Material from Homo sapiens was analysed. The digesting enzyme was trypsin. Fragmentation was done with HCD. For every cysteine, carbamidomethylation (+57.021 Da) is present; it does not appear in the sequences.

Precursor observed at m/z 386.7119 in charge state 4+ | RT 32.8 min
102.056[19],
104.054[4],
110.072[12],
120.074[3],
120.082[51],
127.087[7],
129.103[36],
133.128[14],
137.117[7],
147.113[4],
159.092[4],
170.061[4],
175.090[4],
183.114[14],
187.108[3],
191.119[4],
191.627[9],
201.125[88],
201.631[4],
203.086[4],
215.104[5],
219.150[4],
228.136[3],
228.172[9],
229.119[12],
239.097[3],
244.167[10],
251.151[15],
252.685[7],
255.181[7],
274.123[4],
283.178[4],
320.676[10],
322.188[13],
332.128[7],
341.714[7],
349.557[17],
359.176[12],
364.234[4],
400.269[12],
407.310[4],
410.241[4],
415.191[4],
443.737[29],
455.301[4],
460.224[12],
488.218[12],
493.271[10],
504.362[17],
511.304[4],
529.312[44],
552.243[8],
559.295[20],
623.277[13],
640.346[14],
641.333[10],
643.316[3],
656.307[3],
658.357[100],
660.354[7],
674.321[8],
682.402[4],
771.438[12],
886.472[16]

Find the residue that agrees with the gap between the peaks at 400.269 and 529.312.
Gap: 129.043 | Match: glutamate (E) | Residue mass: 129.043

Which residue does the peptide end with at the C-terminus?
K, that is, lysine.

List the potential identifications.
VKAMEVDIEERPK
Estimated confidence: almost certain
Runners-up: none close

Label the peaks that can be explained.
658.357  b(6)+
529.312  y(4)+
129.103  y(1)-H2O+
443.737  b(8)++
559.295  b(5)+
102.056  Imm-E
886.472  b(8)+
640.346  b(6)-H2O+
460.224  int. KAME
771.438  y(6)+
400.269  y(3)+
493.271  y(8)++
641.333  b(6)-NH3+
320.676  b(6)-H2O++
244.167  y(2)+
228.172  b(2)+
332.128  int. AME
104.054  Imm-M
147.113  y(1)+
511.304  y(4)-H2O+

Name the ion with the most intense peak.
Identity of m/z 658.357: b(6)+ - the first 6 residues (VKAMEV), charge 1+.

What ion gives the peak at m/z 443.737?
m/z: 443.737 | Ion: b(8)++ | Description: the first 8 residues (VKAMEVDI), charge 2+